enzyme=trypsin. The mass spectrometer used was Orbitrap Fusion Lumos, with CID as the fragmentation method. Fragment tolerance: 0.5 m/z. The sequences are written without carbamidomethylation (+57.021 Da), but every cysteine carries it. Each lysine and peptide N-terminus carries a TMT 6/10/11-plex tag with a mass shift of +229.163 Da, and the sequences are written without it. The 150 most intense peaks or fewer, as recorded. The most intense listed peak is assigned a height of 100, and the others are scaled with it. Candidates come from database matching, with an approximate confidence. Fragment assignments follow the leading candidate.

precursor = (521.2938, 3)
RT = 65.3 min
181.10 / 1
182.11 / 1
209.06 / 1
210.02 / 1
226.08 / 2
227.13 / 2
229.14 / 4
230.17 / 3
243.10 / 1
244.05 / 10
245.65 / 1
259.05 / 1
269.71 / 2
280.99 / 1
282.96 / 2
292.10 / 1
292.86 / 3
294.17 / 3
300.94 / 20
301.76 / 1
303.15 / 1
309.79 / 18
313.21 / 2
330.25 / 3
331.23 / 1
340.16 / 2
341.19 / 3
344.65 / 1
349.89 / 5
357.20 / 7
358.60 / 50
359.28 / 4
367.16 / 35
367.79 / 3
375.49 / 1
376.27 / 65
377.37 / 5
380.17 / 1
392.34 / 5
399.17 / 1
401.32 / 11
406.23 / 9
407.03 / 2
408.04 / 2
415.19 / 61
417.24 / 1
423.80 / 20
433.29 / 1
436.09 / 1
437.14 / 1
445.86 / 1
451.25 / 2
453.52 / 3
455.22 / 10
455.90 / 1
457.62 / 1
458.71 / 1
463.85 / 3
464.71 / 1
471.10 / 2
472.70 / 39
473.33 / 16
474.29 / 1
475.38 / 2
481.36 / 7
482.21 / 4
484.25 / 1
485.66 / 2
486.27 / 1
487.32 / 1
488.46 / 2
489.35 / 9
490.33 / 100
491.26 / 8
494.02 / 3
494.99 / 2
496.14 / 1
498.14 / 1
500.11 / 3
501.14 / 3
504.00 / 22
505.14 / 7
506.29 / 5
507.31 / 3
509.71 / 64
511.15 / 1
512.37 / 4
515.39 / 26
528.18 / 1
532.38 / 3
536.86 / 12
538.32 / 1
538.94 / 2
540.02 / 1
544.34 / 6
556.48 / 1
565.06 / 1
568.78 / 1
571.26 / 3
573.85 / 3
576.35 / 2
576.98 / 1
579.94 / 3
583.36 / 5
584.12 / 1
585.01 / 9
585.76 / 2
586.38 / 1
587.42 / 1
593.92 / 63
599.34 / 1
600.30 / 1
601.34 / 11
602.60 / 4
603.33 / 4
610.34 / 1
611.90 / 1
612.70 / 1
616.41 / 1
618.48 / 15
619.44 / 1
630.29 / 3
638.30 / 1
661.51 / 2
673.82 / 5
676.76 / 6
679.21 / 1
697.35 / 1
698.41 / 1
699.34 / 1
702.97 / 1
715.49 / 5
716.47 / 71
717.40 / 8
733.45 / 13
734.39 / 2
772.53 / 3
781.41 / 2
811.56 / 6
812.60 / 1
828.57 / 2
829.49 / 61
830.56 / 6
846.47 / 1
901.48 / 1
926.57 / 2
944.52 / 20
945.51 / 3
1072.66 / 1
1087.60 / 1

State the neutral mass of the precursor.
Subtract 1.00728 from the m/z and multiply the result by 3: 1560.860 Da.

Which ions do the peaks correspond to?
- 376.27: y1+ +K
- 618.48: y3+ +QN
- 309.79: y3++
- 733.45: y4+ +D
- 367.16: y4++
- 423.80: y5++ +I
- 716.47: b4+
- 358.60: b4++
- 829.49: b5+ +I
- 415.19: b5++
- 944.52: b6+ +D
- 472.70: b6++
- 601.34: y3-NH3+
- 406.23: b5-H2O++
- 490.33: y2+ or b2+
- 536.86: y7++ or b7++
- 585.01: b8-H2O++ or y8-NH3++
- 515.39: prec-H2O+++
- 619.44: y3+ iso1
- 717.40: b4+ iso1
- 734.39: y4+ iso1
- 830.56: b5+ iso1
- 945.51: b6+ iso1

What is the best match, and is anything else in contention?
M[+15.9949]LPEIDQNK
Est. probability: 99%

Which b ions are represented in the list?
b4, b5 and b6.

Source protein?
Eukaryotic translation initiation factor 4 gamma 2 (EIF4G2, P78344), residues 704 to 712.